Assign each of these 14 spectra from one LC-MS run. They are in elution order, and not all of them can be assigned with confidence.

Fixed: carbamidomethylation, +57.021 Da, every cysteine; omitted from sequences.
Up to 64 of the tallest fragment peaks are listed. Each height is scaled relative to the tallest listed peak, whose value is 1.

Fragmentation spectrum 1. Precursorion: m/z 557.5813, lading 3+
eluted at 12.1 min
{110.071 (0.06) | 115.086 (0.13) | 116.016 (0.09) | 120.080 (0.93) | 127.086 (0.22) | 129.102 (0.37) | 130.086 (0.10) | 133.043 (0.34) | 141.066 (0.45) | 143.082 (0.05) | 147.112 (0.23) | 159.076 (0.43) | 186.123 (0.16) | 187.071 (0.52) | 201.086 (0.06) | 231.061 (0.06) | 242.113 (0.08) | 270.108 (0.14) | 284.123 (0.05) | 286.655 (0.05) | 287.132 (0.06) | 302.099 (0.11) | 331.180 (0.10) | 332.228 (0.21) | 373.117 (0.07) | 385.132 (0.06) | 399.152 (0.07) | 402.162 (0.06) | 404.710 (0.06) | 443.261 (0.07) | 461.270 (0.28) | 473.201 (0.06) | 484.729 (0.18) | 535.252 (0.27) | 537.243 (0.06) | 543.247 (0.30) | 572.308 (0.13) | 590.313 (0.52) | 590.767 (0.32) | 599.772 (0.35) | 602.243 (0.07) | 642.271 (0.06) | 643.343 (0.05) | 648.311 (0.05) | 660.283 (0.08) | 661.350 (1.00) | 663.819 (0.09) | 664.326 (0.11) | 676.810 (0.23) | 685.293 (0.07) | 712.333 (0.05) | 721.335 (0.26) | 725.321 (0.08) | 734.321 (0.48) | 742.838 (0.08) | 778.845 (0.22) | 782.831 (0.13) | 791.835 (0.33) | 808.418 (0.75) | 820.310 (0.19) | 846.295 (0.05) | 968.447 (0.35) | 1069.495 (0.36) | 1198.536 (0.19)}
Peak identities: 147.112 -> y1 +K, 332.228 -> y3 +GK, 461.270 -> y4 +E, 590.313 -> y5 +E, 661.350 -> y6 +A, 331.180 -> y6^2, 808.418 -> y7 +F, 404.710 -> y7^2, 968.447 -> y8 +C, 484.729 -> y8^2, 1069.495 -> y9 +T, 535.252 -> y9^2, 1198.536 -> y10 +E, 599.772 -> y10^2, 742.838 -> y12^2 +DK(carb), 187.071 -> b2 +AD, 302.099 -> b3 +D, 473.201 -> b4 +K(carb), 602.243 -> b5 +E, 129.102 -> y1-18, 130.086 -> y1-17, 443.261 -> y4-18, 572.308 -> y5-18, 286.655 -> y5-18^2, 643.343 -> y6-18, 590.767 -> y10-18^2, 676.810 -> y11-17^2, 734.321 -> y12-17^2, 791.835 -> y13-17^2, 846.295 -> b7-17, 159.076 -> a2, 186.123 -> int(GK), 201.086 -> int(AE), 231.061 -> int(DD), 287.132 -> int(DK(carb)), 402.162 -> int(DDK(carb)), 120.080 -> imm(F), 133.043 -> imm(C(cam))
Candidates:
* ADDK(carb)ETCFAEEGKK - 75%
* (carb)-ADDKETCFAEEGKK - 15%
The fragments leave the site open.
From protein: Albumin (ALB, P02768)
Position in protein: 585-598

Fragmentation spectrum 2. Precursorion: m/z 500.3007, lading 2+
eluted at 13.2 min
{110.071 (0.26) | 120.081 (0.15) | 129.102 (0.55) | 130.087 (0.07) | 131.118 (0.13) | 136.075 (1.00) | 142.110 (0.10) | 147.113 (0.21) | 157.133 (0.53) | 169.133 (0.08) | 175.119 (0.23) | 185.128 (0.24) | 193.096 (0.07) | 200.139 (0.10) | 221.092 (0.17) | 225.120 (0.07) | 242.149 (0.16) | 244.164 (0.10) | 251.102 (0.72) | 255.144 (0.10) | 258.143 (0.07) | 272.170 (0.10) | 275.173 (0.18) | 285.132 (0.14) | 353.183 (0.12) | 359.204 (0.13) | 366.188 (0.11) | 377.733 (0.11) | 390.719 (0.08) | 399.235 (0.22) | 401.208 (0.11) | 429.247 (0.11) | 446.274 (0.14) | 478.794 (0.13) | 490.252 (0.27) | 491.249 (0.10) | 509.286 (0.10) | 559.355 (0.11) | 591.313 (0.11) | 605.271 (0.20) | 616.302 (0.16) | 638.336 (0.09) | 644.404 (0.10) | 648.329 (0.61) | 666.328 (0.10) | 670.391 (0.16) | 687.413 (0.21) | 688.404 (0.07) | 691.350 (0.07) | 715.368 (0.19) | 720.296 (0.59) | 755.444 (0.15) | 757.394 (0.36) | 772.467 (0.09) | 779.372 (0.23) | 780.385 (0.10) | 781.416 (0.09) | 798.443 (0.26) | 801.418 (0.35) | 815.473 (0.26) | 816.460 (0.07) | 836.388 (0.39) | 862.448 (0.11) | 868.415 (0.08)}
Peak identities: 147.113 -> y1 +K, 275.173 -> y2 +Q, 446.274 -> y3 +K(carb), 559.355 -> y4 +L, 687.413 -> y5 +Q, 815.473 -> y6 +Q, 185.128 -> b2 +AL, 129.102 -> y1-18, 130.087 -> y1-17, 258.143 -> y2-17, 429.247 -> y3-17, 670.391 -> y5-17, 798.443 -> y6-17, 157.133 -> a2
Candidates:
* ALQQLK(carb)QK - 90%
Modified residues: carbamylation on K6
Molecular formula: C43H78N14O13
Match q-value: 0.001
From protein: Twinfilin-2 (TWF2, Q6IBS0)
Position in protein: 189-196

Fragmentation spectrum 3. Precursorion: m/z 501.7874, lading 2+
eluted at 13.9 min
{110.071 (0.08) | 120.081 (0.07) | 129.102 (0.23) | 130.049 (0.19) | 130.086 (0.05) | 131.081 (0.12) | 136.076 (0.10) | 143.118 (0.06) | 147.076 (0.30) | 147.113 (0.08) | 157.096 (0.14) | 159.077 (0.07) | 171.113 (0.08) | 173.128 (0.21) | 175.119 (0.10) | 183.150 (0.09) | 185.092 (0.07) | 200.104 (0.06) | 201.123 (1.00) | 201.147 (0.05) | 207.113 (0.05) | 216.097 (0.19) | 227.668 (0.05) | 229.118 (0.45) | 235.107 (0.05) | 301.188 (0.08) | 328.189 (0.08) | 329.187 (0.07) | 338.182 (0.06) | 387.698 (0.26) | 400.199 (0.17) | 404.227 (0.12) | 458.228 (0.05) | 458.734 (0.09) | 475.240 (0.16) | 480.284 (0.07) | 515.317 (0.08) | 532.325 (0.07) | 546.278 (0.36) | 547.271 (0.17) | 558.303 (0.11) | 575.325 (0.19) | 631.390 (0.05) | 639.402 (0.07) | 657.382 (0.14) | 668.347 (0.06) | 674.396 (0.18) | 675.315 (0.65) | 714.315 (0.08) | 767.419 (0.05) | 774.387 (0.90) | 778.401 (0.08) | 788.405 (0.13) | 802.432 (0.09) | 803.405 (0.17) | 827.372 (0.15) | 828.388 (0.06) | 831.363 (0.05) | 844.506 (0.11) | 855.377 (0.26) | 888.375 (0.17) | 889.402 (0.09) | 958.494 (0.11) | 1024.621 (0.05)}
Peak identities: 175.119 -> y1 +R, 404.227 -> y4 +ATG, 575.325 -> y5 +K(carb), 674.396 -> y6 +V, 844.506 -> y8 +GL, 159.077 -> b2 +SA, 216.097 -> b3 +G, 329.187 -> b4 +L, 558.303 -> y5-17, 131.081 -> a2, 301.188 -> a4
Candidates:
* SAGLVK(carb)ATGR - 40%

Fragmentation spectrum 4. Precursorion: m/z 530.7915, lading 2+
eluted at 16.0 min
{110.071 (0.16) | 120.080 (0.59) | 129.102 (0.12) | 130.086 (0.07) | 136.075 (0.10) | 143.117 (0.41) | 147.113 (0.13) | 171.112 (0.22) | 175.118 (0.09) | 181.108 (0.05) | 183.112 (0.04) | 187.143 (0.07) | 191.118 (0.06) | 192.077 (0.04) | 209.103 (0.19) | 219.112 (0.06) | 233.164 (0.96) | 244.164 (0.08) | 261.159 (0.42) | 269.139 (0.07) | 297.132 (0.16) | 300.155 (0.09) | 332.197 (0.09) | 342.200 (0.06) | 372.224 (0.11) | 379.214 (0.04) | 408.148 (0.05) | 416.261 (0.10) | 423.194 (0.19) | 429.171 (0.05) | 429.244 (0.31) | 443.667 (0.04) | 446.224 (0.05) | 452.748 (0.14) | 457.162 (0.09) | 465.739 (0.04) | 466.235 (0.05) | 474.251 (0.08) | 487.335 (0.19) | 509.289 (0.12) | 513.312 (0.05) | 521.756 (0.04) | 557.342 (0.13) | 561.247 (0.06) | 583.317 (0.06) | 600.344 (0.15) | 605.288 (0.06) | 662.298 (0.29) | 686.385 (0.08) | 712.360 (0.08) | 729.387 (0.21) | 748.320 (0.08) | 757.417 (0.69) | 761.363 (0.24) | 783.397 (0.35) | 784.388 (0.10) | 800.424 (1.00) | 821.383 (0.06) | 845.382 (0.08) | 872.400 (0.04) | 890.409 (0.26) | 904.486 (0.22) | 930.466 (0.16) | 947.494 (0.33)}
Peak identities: 147.113 -> y1 +K, 372.224 -> y3 +PQ, 429.244 -> y4 +G, 600.344 -> y5 +K(carb), 729.387 -> y6 +E, 800.424 -> y7 +A, 947.494 -> y8 +F, 474.251 -> y8^2, 261.159 -> b2 +IF, 332.197 -> b3 +A, 129.102 -> y1-18, 130.086 -> y1-17, 583.317 -> y5-17, 712.360 -> y6-17, 783.397 -> y7-17, 930.466 -> y8-17, 465.739 -> y8-17^2, 233.164 -> a2, 191.118 -> int(FA-28), 219.112 -> int(FA), 120.080 -> imm(F)
Candidates:
* IFAEK(carb)GPQK - 90%
Modified residues: carbamylation on K5
Molecular formula: C48H77N13O14
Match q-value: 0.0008
From protein: Tenascin (TNC, P24821)
Position in protein: 1867-1875

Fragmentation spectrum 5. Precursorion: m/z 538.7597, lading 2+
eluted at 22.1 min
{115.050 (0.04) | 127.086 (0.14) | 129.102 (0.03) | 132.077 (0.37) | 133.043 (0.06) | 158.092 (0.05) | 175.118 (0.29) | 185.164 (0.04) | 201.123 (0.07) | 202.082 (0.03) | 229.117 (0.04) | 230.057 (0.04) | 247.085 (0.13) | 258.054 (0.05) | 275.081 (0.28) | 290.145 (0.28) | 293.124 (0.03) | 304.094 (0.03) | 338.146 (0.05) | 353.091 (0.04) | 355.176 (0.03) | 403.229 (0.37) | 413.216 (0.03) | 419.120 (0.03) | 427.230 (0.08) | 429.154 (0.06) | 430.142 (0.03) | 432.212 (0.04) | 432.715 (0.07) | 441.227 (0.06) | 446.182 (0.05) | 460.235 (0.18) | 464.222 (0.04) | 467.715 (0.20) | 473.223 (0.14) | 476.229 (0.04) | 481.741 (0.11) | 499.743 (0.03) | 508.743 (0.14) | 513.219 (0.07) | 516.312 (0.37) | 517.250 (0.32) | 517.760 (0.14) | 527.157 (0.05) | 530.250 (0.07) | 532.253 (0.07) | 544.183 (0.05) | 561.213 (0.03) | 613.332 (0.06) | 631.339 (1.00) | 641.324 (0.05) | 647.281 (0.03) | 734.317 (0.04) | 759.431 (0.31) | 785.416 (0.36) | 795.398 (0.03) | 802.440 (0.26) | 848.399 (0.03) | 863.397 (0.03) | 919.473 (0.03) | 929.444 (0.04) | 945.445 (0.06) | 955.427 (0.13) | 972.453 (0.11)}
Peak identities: 175.118 -> y1 +R, 290.145 -> y2 +D, 403.229 -> y3 +L, 516.312 -> y4 +L, 631.339 -> y5 +D, 802.440 -> y6 +K(carb), 481.741 -> y7^2 +C, 275.081 -> b2 +NC, 446.182 -> b3 +K(carb), 561.213 -> b4 +D, 158.092 -> y1-17, 613.332 -> y5-18, 785.416 -> y6-17, 945.445 -> y7-17, 473.223 -> y7-17^2, 258.054 -> b2-17, 429.154 -> b3-17, 544.183 -> b4-17, 247.085 -> a2, 530.250 -> precursor-17^2, 201.123 -> int(DL-28), 229.117 -> int(DL), 133.043 -> imm(C(cam))
Candidates:
* NCK(carb)DLLDR - 90%
Modified residues: carbamylation on K3
Molecular formula: C42H73N15O16S
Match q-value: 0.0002
From protein: Ficolin-1 (FCN1, O00602)
Position in protein: 117-124

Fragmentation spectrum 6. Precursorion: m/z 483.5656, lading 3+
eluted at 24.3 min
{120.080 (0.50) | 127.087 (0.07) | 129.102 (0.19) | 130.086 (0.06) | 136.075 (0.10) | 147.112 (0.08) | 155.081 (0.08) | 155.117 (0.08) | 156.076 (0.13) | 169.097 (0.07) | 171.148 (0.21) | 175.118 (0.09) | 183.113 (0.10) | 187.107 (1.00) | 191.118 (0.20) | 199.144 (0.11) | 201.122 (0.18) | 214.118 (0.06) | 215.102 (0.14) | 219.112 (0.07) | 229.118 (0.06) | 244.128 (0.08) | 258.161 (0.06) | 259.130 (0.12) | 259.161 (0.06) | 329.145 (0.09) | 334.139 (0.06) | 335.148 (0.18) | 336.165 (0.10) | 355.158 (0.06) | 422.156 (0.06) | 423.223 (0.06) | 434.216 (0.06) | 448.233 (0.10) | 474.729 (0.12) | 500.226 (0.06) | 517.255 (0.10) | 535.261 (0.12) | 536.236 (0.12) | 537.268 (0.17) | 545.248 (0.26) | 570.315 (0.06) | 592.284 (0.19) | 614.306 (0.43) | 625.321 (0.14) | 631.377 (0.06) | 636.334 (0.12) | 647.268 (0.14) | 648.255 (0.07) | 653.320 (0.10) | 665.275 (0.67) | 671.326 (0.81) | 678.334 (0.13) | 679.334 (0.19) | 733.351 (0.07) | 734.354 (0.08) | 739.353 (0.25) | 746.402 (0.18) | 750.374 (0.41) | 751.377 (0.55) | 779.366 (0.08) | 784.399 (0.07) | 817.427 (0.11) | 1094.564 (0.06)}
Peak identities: 175.118 -> y1 +R, 335.148 -> y2 +C, 448.233 -> y3 +I, 517.255 -> y4 +S(-h2o), 259.130 -> y4^2, 614.306 -> y5 +P, 671.326 -> y6 +G, 336.165 -> y6^2, 244.128 -> b2 +KD, 536.236 -> b4 +YE, 665.275 -> b5 +E, 500.226 -> y4-17, 653.320 -> y6-18, 647.268 -> b5-18, 648.255 -> b5-17, 422.156 -> int(YEE), 136.075 -> imm(Y)
Candidates:
* KDYEEIGPS(-h2o)ICR - 90%
Modified residues: dehydration on S9
Molecular formula: C62H97N17O21S
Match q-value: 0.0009
From protein: Actin-related protein 3 (ACTR3, P61158)
Position in protein: 398-409

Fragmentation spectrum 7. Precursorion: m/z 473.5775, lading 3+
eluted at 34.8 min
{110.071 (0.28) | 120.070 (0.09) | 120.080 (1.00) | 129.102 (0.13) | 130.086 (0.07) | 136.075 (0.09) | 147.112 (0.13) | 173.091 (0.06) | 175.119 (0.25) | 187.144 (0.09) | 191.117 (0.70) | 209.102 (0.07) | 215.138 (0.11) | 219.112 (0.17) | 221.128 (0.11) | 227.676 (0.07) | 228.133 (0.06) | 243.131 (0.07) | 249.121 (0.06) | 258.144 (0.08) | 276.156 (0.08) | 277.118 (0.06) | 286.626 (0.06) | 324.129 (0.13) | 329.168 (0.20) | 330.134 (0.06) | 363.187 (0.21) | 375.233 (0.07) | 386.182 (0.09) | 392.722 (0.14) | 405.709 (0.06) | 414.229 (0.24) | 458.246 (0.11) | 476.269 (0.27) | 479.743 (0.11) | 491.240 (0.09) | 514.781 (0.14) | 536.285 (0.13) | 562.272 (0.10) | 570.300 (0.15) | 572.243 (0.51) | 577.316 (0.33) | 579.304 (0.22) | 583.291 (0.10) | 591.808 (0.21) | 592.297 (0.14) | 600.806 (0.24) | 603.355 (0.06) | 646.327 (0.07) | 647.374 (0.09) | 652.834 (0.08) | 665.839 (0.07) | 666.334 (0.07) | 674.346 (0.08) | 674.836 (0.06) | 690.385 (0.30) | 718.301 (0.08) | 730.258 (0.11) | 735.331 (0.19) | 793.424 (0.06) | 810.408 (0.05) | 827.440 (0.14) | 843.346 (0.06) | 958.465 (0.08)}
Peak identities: 175.119 -> y1 +R, 375.233 -> y3 +SI, 603.355 -> y5 +GK(carb), 690.385 -> y6 +S, 827.440 -> y7 +H, 414.229 -> y7^2, 958.465 -> y8 +M, 479.743 -> y8^2, 536.285 -> y9^2 +L, 600.806 -> y10^2 +E, 674.346 -> y11^2 +F, 219.112 -> b2 +AF, 810.408 -> y7-17, 405.709 -> y7-17^2, 591.808 -> y10-18^2, 592.297 -> y10-17^2, 665.839 -> y11-17^2, 191.117 -> a2, 215.138 -> int(EL-28), 243.131 -> int(EL), 249.121 -> int(FE-28), 277.118 -> int(FE), 110.071 -> imm(H), 120.080 -> imm(F), 666.334 -> y11-17^2 iso1
Candidates:
* AFELMHSGK(carb)SIR - 85%
Modified residues: carbamylation on K9
Molecular formula: C61H99N19O18S
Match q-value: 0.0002
From protein: Alcohol dehydrogenase class-3 (ADH5, P11766)
Position in protein: 358-369

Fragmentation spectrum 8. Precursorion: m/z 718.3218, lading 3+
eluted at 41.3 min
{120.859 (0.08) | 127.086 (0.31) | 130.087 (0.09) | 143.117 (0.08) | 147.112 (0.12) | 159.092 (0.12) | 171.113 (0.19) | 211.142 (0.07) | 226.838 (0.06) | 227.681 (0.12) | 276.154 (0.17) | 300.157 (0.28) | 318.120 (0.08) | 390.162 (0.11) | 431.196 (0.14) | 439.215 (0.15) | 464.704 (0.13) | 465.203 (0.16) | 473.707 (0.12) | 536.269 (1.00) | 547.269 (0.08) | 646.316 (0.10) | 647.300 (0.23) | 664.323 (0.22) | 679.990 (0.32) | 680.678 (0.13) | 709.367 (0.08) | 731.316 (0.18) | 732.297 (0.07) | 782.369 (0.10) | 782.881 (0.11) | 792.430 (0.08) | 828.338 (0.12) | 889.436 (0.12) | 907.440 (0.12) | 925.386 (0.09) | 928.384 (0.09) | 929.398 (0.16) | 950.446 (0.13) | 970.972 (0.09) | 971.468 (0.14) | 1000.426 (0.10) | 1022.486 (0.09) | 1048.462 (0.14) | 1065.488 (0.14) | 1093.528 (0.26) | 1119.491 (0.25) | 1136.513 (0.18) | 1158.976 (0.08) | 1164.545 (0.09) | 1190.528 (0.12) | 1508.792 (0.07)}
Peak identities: none
Candidates: none found

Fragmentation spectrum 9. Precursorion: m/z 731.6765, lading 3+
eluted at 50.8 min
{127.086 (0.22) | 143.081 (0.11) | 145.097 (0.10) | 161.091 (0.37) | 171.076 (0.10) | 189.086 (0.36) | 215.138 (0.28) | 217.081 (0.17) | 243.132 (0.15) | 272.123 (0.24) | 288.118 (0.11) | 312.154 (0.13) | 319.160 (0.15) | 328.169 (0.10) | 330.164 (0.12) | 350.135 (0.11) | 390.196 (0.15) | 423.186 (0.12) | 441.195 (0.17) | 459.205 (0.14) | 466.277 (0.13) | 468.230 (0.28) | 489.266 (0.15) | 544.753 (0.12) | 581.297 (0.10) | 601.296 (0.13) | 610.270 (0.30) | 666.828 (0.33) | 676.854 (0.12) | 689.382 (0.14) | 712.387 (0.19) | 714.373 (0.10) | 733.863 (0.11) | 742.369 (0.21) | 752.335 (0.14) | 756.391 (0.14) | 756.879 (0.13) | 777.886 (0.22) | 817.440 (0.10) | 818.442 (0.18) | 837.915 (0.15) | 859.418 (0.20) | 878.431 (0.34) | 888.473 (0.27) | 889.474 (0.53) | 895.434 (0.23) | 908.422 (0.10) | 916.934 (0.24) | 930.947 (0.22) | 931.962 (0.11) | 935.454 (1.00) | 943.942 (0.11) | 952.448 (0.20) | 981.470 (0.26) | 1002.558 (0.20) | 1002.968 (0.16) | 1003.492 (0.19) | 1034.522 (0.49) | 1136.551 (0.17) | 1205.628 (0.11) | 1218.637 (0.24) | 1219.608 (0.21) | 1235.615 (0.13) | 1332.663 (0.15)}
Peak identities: 466.277 -> y3 +KYR, 581.297 -> y4 +D, 878.431 -> y7 +PEA, 935.454 -> y8 +G, 468.230 -> y8^2, 1034.522 -> y9 +V, 1205.628 -> y10 +K(carb), 676.854 -> y11^2 +F, 742.369 -> y12^2 +M, 777.886 -> y13^2 +A, 859.418 -> y14^2 +Y, 916.934 -> y15^2 +D, 952.448 -> y16^2 +A, 1002.968 -> y17^2 +T, 189.086 -> b2 +TS, 733.863 -> y12-17^2, 908.422 -> y15-17^2, 943.942 -> y16-17^2, 171.076 -> b2-18, 272.123 -> b3-18, 161.091 -> a2, 288.118 -> int(TAD), 350.135 -> int(ADY)
Candidates:
* TSTADYAMFK(carb)VGPEADKYR - 90%
Modified residues: carbamylation on K10
Molecular formula: C96H145N25O32S
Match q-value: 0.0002
From protein: Fibrinogen gamma chain (FGG, P02679)
Position in protein: 283-301

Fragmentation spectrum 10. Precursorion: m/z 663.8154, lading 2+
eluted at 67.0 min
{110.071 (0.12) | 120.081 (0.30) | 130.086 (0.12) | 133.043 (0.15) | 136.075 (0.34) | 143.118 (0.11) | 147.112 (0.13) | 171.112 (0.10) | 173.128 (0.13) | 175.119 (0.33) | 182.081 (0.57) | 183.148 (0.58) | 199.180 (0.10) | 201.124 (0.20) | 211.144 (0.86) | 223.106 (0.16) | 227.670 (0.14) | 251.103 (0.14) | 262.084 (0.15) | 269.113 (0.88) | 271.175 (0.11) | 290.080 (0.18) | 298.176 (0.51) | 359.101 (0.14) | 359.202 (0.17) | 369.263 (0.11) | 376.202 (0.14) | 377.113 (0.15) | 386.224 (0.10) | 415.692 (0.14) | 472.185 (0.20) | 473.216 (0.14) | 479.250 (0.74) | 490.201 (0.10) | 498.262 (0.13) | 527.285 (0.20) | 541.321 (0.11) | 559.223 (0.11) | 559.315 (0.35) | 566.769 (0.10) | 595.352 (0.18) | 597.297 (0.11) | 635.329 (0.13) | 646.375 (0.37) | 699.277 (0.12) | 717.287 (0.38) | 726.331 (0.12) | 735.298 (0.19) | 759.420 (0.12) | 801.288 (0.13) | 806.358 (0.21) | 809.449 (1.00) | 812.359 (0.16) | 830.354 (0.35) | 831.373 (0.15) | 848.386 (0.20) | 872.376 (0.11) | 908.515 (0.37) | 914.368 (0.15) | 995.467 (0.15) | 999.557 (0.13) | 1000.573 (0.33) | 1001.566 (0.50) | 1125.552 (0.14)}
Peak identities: 182.081 -> y1 +Y, 269.113 -> y2 +S, 479.250 -> y4 +PI, 290.080 -> b2 +CE, 377.113 -> b3 +S, 490.201 -> b4 +I, 735.298 -> b7 +SGT, 848.386 -> b8 +L, 251.103 -> y2-18, 359.101 -> b3-18, 472.185 -> b4-18, 559.223 -> b5-18, 717.287 -> b7-18, 133.043 -> a1, 262.084 -> a2, 298.176 -> int(PIS), 136.075 -> imm(Y)
Candidates:
* CESISGTLPISY - 99%
Modified residues: only the fixed ones
Molecular formula: C57H91N13O21S
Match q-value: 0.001
From protein: Platelet endothelial cell adhesion molecule (PECAM1, P16284)
Position in protein: 431-442

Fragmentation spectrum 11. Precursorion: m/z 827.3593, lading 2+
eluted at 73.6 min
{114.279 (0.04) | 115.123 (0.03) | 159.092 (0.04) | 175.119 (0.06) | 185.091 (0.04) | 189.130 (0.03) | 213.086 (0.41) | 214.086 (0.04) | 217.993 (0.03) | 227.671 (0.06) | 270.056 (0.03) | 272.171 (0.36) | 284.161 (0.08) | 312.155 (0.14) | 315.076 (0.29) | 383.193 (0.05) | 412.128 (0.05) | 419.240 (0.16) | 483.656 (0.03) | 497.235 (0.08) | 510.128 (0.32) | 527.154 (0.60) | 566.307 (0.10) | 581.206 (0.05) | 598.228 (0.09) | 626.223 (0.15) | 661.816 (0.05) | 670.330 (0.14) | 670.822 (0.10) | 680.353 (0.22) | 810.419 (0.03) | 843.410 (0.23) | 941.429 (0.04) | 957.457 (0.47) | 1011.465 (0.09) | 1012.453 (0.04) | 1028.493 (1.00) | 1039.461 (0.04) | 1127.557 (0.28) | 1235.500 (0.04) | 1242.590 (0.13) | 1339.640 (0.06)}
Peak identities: 175.119 -> y1 +R, 272.171 -> y2 +P, 419.240 -> y3 +F, 566.307 -> y4 +F, 680.353 -> y5 +N, 843.410 -> y6 +Y, 957.457 -> y7 +N, 1028.493 -> y8 +A, 1127.557 -> y9 +V, 1242.590 -> y10 +D, 1339.640 -> y11 +P, 670.330 -> y11^2, 315.076 -> b3 +CGN(-nh3), 412.128 -> b4 +P, 527.154 -> b5 +D, 626.223 -> b6 +V, 1011.465 -> y8-17, 661.816 -> y11-17^2, 510.128 -> b5-17, 598.228 -> a6, 185.091 -> int(PD-28), 213.086 -> int(PD), 312.155 -> int(PDV), 383.193 -> int(PDVA), 497.235 -> int(PDVAN)
Candidates:
* CGN(-nh3)PDVANYNFFPR - 75%

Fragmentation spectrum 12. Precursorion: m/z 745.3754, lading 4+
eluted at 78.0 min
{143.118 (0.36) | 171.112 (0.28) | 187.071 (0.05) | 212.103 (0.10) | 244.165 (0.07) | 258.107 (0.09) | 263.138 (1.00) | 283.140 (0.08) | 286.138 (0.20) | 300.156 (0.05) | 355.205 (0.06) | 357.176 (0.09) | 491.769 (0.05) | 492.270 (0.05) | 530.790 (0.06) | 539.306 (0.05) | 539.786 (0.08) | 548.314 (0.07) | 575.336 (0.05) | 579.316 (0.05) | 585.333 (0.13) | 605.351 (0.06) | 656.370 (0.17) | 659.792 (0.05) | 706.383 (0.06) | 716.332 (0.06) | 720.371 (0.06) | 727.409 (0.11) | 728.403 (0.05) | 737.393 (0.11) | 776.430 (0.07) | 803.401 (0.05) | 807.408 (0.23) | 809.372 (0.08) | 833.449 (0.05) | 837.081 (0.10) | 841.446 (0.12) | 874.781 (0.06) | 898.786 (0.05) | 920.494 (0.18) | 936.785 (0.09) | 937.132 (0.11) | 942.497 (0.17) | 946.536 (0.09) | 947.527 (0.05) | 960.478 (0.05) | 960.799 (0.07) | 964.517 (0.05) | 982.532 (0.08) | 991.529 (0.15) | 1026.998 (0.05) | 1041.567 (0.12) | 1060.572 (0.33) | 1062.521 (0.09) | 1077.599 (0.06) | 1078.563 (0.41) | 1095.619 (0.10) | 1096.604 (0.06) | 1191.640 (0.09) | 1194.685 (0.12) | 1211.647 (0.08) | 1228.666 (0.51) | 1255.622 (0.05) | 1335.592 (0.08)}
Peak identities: 355.205 -> y3 +AHK, 492.270 -> y4 +H, 605.351 -> y5 +L, 720.371 -> y6 +D, 807.408 -> y7 +S, 920.494 -> y8 +L, 991.529 -> y9 +A, 1078.563 -> y10 +S, 539.786 -> y10^2, 1191.640 -> y11 +L, 737.393 -> y14^2 +PNA, 1026.998 -> y19^2, 1062.521 -> y20^2 +A, 803.401 -> y23^3 +NAV, 837.081 -> y24^3 +T, 874.781 -> y25^3 +L, 936.785 -> y27^3 +DA, 960.478 -> y28^3 +A, 171.112 -> b2 +VA, 286.138 -> b3 +D, 357.176 -> b4 +A, 143.118 -> a2, 187.071 -> int(AD), 212.103 -> int(PN), 258.107 -> int(ADA), 283.140 -> int(PNA), 300.156 -> int(DAL)
Candidates:
* VADALTNAVAHVD(-h2o)DMPNALSALSDLHAHK - 40%
* VADALTNAVAHVDD(-h2o)MPNALSALSDLHAHK - 40%
The fragments leave the site open.
From protein: Hemoglobin subunit alpha (HBA1, P69905)
Position in protein: 63-91

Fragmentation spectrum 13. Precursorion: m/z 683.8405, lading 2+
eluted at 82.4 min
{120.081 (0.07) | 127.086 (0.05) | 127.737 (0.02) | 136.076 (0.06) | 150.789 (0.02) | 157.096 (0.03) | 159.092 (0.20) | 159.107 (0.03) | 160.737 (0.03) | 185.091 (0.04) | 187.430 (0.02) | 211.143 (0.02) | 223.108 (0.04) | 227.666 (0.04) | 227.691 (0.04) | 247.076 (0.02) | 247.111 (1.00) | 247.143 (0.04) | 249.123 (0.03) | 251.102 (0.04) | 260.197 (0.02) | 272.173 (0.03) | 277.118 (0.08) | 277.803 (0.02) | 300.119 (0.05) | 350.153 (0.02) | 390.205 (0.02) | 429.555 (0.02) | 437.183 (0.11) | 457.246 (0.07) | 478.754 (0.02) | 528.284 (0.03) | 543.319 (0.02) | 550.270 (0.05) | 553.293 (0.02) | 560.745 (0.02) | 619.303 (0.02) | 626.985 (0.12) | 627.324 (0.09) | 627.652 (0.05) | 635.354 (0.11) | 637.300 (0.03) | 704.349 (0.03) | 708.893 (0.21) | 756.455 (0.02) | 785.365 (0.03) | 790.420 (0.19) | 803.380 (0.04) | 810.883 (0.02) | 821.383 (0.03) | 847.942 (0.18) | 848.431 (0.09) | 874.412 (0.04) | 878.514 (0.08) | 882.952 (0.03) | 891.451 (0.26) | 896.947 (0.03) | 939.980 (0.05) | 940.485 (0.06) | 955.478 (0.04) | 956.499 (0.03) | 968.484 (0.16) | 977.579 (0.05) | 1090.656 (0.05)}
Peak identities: 247.111 -> y2 +PM, 457.246 -> y4 +PL, 528.284 -> y5 +A, 251.102 -> b2 +SY, 437.183 -> b3 +W, 550.270 -> b4 +L, 637.300 -> b5 +S, 821.383 -> b7-18, 223.108 -> a2, 136.076 -> imm(Y), 159.092 -> imm(W)
Candidates:
* SYWLSTTAPLPM - 99%
Modified residues: none
Molecular formula: C64H95N13O18S
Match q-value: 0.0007

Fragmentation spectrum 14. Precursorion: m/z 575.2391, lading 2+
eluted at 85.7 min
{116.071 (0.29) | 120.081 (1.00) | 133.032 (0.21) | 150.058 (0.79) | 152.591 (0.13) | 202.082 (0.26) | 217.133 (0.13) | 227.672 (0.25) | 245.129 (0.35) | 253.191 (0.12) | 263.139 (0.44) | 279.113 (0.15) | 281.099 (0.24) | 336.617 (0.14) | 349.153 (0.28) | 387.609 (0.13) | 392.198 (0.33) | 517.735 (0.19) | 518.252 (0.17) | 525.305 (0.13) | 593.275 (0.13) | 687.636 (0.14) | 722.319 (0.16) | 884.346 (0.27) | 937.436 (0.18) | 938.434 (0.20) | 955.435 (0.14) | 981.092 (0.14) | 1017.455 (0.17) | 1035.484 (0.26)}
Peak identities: 150.058 -> y1 +M, 281.099 -> y2 +M, 202.082 -> b2 +SN, 349.153 -> b3 +F, 722.319 -> b6 +EPF, 392.198 -> int(PFF), 120.081 -> imm(F)
Candidates:
* SNFEPFFMM - 99%
Modified residues: none
Molecular formula: C54H72N10O14S2
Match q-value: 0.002
From protein: N-acetylglucosamine-6-sulfatase (GNS, P15586)
Position in protein: 220-228

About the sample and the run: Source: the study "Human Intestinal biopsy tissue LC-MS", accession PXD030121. Taxonomy: Homo sapiens. Recorded for this sample: material: colon biopsy tissue; clinical group: severe ulcerative colitis; treatment: none (no infliximab history). Enzyme: trypsin. MS instrument: Orbitrap Exploris 480 | fragmentation: HCD.